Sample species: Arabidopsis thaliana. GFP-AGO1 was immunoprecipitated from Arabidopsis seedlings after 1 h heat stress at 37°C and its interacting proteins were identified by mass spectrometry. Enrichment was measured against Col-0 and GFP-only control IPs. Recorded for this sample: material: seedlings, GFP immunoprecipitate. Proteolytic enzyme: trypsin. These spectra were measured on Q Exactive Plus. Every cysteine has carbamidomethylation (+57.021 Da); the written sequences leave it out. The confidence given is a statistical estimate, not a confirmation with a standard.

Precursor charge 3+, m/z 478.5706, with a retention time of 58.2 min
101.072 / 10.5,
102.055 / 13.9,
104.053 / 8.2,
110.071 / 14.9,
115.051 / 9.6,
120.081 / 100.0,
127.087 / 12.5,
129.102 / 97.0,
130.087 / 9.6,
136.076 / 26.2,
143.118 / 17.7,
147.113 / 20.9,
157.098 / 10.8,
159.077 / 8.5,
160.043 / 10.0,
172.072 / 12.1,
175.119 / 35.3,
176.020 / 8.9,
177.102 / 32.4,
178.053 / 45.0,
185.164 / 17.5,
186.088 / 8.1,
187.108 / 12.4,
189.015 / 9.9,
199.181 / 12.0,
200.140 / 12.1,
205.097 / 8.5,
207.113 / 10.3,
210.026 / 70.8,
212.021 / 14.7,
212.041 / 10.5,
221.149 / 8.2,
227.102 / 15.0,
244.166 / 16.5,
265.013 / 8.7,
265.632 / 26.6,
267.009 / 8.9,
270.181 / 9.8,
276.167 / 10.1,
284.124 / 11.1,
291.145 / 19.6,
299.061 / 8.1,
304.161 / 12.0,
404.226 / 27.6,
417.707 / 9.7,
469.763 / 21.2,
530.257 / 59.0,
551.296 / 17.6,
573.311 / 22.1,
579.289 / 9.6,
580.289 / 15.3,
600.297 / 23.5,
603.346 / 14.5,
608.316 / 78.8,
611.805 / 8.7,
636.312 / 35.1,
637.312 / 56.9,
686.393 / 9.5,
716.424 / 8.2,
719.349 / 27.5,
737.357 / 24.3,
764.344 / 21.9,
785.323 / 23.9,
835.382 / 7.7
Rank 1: AKDVEGPEGFQTR
Confidence: almost certain
Calculated monoisotopic mass: 1432.6947 Da; Bonds covered: 8 of 12; Precursor neutral mass: 1432.690 Da; Residues whose order the peaks leave open: A1-K2, D3-G6
Peak assignments:
101.072 / 10.5 (imm Q),
102.055 / 13.9 (imm E),
104.053 / 8.2 (unknown),
110.071 / 14.9 (unknown),
115.051 / 9.6 (unknown),
120.081 / 100.0 (imm F),
127.087 / 12.5 (unknown),
129.102 / 97.0 (unknown),
130.087 / 9.6 (unknown),
136.076 / 26.2 (unknown),
143.118 / 17.7 (unknown),
147.113 / 20.9 (unknown),
157.098 / 10.8 (unknown),
159.077 / 8.5 (unknown),
160.043 / 10.0 (unknown),
172.072 / 12.1 (unknown),
175.119 / 35.3 (y1),
176.020 / 8.9 (unknown),
177.102 / 32.4 (unknown),
178.053 / 45.0 (unknown),
185.164 / 17.5 (unknown),
186.088 / 8.1 (unknown),
187.108 / 12.4 (unknown),
189.015 / 9.9 (unknown),
199.181 / 12.0 (unknown),
200.140 / 12.1 (b2),
205.097 / 8.5 (unknown),
207.113 / 10.3 (unknown),
210.026 / 70.8 (unknown),
212.021 / 14.7 (unknown),
212.041 / 10.5 (unknown),
221.149 / 8.2 (unknown),
227.102 / 15.0 (unknown),
244.166 / 16.5 (unknown),
265.013 / 8.7 (unknown),
265.632 / 26.6 (unknown),
267.009 / 8.9 (unknown),
270.181 / 9.8 (unknown),
276.167 / 10.1 (y2),
284.124 / 11.1 (int. EGP),
291.145 / 19.6 (unknown),
299.061 / 8.1 (unknown),
304.161 / 12.0 (unknown),
404.226 / 27.6 (y3),
417.707 / 9.7 (y7(2+)),
469.763 / 21.2 (unknown),
530.257 / 59.0 (unknown),
551.296 / 17.6 (y4),
573.311 / 22.1 (unknown),
579.289 / 9.6 (unknown),
580.289 / 15.3 (unknown),
600.297 / 23.5 (b6),
603.346 / 14.5 (unknown),
608.316 / 78.8 (y5),
611.805 / 8.7 (unknown),
636.312 / 35.1 (unknown),
637.312 / 56.9 (unknown),
686.393 / 9.5 (unknown),
716.424 / 8.2 (unknown),
719.349 / 27.5 (y6-18),
737.357 / 24.3 (y6),
764.344 / 21.9 (unknown),
785.323 / 23.9 (unknown),
835.382 / 7.7 (unknown)